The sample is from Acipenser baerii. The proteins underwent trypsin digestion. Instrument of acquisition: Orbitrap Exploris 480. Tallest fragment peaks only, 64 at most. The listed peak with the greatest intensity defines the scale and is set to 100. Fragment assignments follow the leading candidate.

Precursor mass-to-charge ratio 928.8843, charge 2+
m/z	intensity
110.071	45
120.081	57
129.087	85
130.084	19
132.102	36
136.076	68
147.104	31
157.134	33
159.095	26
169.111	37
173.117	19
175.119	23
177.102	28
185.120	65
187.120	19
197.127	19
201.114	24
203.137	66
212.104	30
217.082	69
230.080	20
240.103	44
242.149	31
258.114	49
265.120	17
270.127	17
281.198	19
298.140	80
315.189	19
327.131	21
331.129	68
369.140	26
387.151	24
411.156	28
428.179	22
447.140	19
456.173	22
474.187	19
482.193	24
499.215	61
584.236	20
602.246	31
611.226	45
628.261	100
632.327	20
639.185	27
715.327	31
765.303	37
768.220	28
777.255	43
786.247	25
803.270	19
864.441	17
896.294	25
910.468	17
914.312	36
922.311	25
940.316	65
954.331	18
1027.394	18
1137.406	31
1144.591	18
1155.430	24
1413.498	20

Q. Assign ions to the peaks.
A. {"y1 +L": 132.10, "y2 +A": 203.14, "b2 +TD": 217.08, "b3 +N": 331.13, "b4 +P": 428.18, "b5 +A": 499.22, "b6 +E": 628.26, "b7 +C[Methylthio]": 777.26, "b8 +Y": 940.32, "b11 +GGT": 1155.43, "b13 +EE": 1413.50, "b4-NH3": 411.16, "b5-NH3": 482.19, "b6-NH3": 611.23, "b8-H2O": 922.31, "b11-H2O": 1137.41, "int(PAE)": 298.14, "int(DNP)": 327.13, "int(EEQ-H2O)": 369.14, "int(EEQ)": 387.15, "int(PAEC[Methylthio])": 447.14, "immonium Y": 136.08}

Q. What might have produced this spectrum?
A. TDNPAEC[Methylthio]YGGTEEQLAL
Probability: 0.99

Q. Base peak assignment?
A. m/z 628.261 = b6; the first 6 residues (TDNPAE), charge 1+.